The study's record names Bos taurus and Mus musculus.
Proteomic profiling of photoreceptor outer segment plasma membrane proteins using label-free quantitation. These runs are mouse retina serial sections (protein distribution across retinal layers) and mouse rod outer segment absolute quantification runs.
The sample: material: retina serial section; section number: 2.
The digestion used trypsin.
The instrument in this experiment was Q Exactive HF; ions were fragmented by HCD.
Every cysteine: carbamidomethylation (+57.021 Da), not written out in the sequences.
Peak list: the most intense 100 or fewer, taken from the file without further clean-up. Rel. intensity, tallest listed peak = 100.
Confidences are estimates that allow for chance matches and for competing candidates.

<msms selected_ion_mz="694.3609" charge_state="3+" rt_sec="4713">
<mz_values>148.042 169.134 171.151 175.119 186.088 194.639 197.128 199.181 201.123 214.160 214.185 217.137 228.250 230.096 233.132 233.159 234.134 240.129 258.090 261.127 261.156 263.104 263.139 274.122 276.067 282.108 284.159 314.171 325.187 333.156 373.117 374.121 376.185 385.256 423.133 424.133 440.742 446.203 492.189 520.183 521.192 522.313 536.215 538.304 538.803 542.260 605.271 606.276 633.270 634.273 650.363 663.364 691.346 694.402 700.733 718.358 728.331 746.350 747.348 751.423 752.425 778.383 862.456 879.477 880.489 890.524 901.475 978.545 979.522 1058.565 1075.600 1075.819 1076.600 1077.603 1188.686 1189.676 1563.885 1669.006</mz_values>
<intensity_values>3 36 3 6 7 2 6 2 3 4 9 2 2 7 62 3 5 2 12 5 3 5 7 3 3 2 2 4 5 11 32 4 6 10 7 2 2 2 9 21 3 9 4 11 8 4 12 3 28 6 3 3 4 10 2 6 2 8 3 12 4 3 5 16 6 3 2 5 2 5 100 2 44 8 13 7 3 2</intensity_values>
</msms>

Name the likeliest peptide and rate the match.
M[+15.9949]IPCDFLIPVQTQHPIR
How sure: firm, 99%

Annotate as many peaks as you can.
{"175.119": "y1", "385.256": "y3", "522.313": "y4", "650.363": "y5", "751.423": "y6", "879.477": "y7", "978.545": "y8", "1075.600": "y9", "538.304": "y9++", "1188.686": "y10", "1563.885": "y13", "862.456": "y14++", "261.127": "b2", "1058.565": "y9-NH3", "197.128": "b2-CH4SO", "233.132": "a2", "230.096": "int(PC-CO)", "258.090": "int(PC)", "263.104": "int(DF)", "276.067": "int(CD)", "325.187": "int(PVQ)", "373.117": "int(PCD)", "376.185": "int(DFL)", "423.133": "int(CDF)", "520.183": "int(PCDF)", "536.215": "int(CDFL)", "633.270": "int(PCDFL)", "746.350": "int(PCDFLI)", "234.134": "a2 13C", "374.121": "int(PCD) 13C", "424.133": "int(CDF) 13C", "538.803": "y9++ 13C", "634.273": "int(PCDFL) 13C", "747.348": "int(PCDFLI) 13C", "752.425": "y6 13C", "880.489": "y7 13C", "1076.600": "y9 13C", "1077.603": "y9 13C2"}

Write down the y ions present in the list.
y1, y3, y4, y5, y6, y7, y8, y9, y10, y13 and y14.

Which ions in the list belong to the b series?
b2.

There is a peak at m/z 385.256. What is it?
That peak, m/z 385.256, is y3: the last 3 residues (PIR), charge 1+.

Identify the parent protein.
Glucose-6-phosphate isomerase (Gpi, P06745, Mus musculus), residues 401 to 417; it is shared, with other genes numbering 1.